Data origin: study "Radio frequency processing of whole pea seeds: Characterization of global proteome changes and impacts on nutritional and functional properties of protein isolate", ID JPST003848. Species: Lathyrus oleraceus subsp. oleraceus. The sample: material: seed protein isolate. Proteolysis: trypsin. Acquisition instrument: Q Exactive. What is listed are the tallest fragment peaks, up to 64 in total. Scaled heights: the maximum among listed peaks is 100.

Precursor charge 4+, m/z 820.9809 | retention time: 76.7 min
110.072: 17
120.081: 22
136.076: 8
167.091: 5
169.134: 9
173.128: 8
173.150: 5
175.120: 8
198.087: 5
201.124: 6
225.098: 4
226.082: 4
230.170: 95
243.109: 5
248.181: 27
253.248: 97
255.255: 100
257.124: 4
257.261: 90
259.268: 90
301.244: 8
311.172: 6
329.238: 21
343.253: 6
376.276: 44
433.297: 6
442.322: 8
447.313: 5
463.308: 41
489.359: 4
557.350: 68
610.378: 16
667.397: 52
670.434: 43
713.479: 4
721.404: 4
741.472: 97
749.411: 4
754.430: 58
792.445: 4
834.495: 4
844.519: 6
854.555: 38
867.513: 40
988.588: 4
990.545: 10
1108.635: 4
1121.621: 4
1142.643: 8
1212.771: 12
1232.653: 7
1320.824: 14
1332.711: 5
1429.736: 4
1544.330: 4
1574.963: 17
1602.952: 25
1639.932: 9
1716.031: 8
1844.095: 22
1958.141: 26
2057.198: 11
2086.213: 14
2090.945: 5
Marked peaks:
376.276: y1 +K(tmt)
463.308: y2 +S
610.378: y3 +F
667.397: y4 +G
754.430: y5 +S
867.513: y6 +L
329.238: b1 +(tmt)-V
442.322: b2 +L
557.350: b3 +D
670.434: b4 +L
741.472: b5 +A
854.555: b6 +I
1320.824: b10
1602.952: b13 +PGQ
1716.031: b14 +I
1844.095: b15 +Q
1958.141: b16 +N
2086.213: b17 +Q
1142.643: b19-NH3 2+
301.244: a1
713.479: a5
1574.963: a13
173.128: SI-CO internal
201.124: SI internal
243.109: QN internal
257.124: QQ internal
311.172: PVN internal
120.081: imm(F)
230.170: tag ion
Candidate: (tmt)-VLDLAIPVNRPGQIQNQQSILSGFSK(tmt)
P(correct): 0.99
Molecular formula: C141[13C]8H248N38[15N]2O42
Precursor mass error: +7.2 ppm
Matched intensity: 58%
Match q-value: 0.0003
From protein: Cupin type-1 domain-containing protein (KIW84_050649, A0A9D4WKA7)
Position in protein: 146-171
Observed mass: 3279.894 Da
Residues whose order the peaks leave open: P7-R10, P11-Q13, Q18-I20